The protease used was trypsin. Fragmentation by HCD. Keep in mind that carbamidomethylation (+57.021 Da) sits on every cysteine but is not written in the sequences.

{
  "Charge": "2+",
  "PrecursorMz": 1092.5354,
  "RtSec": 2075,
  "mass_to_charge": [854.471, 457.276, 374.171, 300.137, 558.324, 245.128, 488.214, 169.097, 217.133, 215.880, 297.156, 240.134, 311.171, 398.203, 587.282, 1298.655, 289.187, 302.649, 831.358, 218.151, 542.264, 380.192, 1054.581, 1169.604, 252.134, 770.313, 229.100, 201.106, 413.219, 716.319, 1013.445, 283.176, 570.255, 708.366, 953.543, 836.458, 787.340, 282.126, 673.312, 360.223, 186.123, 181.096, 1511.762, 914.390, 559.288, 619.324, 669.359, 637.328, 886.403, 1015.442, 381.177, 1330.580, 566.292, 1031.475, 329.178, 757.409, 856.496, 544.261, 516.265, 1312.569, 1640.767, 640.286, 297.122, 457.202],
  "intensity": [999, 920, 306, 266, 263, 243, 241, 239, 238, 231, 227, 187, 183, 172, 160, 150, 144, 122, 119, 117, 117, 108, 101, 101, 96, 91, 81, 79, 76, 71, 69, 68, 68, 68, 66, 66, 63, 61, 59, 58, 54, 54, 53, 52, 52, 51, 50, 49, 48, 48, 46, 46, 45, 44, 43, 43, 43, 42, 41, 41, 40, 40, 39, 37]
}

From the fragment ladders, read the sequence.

The precursor appears at m/z 1092.5354 with charge 2+; its neutral mass is 2183.056 Da.

y fragments, read from the C-terminus, starting with one water and one proton (19.018):
y2 218.151: +199.133 = a gap that fits A + K (order open)
y3 289.187: +71.036 = A
y4 360.223: +71.036 = A
y5 457.276: +97.053 = P
y6 558.324: +101.048 = T
y8 757.409: +199.085 = a gap that fits A + Q (order open)
y9 854.471: +97.062 = P
y10 953.543: +99.072 = V
y11 1054.581: +101.038 = T
y12 1169.604: +115.023 = D
y13 1298.655: +129.051 = E
y15 1511.762: +213.107 = a gap that fits G + R, or N + V (order open)
Step from the last y ion to MH+: 672.30 = an unresolved gap

The b ladder begins at 1.007 (a proton) and is read from the N-terminus:
b2 229.100: +228.093 = a gap that fits D + L/I, or E + V, or M + P, or N + N (order open)
b3 300.137: +71.037 = A
b5 544.261: +244.124 = a gap that fits F + P, or L/I + M (order open)
b6 673.312: +129.051 = E
b7 787.340: +114.028 = N
b8 886.403: +99.063 = V
b9 1015.442: +129.039 = E
b 1330.580: +315.138 = a gap that fits E + W (order open)

The steps fix {228.093}A{244.124}ENVEDTVP{199.085}TPAA{199.133}, where a mass stands for residues that they leave open.

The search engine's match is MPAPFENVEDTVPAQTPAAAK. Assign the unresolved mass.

228.093: MP, 228.093 by calculation
244.124: PF, 244.121 by calculation
199.085: AQ, 199.096 by calculation
199.133: AK, 199.132 by calculation
Whole peptide: calculated 2183.057 Da, measured 2183.056.

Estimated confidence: high
Interpreted peaks:
854.471	y9
457.276	y5
374.171	internal PFE
300.137	b3
558.324	y6
245.128	internal PF
488.214	internal PFEN
169.097	internal PA
217.133	internal PF-CO
297.156	internal PAQ
240.134	internal PAA
311.171	internal PAAA
398.203	internal PAQT
587.282	internal PFENV
1298.655	y13
289.187	y3
218.151	y2
1054.581	y11
1169.604	y12
770.313	b7-NH3
229.100	b2
201.106	a2
413.219	internal PAPF
716.319	internal PFENVE
953.543	y10
836.458	y9-H2O
787.340	b7
282.126	b3-H2O
673.312	b6
360.223	y4
1511.762	y15
669.359	y7-NH3
886.403	b8
1015.442	b9
1330.580	b12
566.292	internal PAQTPA
757.409	y8
544.261	b5
516.265	a5
1312.569	b12-H2O